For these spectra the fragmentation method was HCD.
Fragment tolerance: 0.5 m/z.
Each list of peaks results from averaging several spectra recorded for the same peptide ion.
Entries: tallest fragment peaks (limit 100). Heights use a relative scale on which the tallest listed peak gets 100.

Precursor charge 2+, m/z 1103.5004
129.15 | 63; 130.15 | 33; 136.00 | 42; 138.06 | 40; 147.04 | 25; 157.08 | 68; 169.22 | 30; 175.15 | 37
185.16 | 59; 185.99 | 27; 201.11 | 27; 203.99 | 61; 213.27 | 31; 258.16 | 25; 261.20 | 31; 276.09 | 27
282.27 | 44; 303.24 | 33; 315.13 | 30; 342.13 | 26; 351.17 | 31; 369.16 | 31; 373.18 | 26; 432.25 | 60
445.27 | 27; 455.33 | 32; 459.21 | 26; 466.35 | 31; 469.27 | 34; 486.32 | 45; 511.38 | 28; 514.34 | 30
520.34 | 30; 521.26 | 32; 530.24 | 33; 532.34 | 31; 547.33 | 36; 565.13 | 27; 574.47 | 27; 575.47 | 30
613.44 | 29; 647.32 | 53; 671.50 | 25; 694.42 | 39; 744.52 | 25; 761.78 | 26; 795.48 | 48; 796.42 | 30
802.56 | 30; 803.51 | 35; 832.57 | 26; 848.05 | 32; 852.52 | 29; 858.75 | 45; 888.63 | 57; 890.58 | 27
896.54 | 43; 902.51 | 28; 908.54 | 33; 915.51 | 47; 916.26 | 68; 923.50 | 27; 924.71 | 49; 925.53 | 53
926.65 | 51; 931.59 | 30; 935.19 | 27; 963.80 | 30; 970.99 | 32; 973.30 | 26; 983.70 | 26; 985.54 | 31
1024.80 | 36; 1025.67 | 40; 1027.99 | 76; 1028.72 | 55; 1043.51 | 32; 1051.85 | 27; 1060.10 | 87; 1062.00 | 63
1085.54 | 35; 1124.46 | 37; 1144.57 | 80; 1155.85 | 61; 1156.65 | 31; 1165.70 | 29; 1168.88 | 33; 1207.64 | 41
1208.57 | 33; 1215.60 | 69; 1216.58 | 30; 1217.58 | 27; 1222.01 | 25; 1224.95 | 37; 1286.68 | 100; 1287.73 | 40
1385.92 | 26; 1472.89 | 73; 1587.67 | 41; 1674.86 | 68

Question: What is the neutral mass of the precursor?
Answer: 2204.986 Da; that is (m/z − 1.00728) times 2.

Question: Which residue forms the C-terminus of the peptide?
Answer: Arginine, i.e. R.

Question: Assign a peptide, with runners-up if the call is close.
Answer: {"SPPSYSDSVAATFTTFDEQR": "very high"}

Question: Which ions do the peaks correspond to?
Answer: 136.00 is immonium Y; 157.08 is a2 or y1-H2O; 175.15 is y1; 185.16 is b2; 282.27 is b3; 303.24 is y2; 369.16 is b4; 432.25 is y3; 532.34 is b5; 547.33 is y4; 694.42 is y5; 795.48 is y6; 796.42 is y6 M+1; 896.54 is y7; 902.51 is b9-H2O; 1043.51 is y8; 1060.10 is y19++; 1144.57 is y9; 1215.60 is y10; 1216.58 is y10 M+1; 1286.68 is y11; 1287.73 is y11 M+1; 1385.92 is y12; 1472.89 is y13; 1587.67 is y14; 1674.86 is y15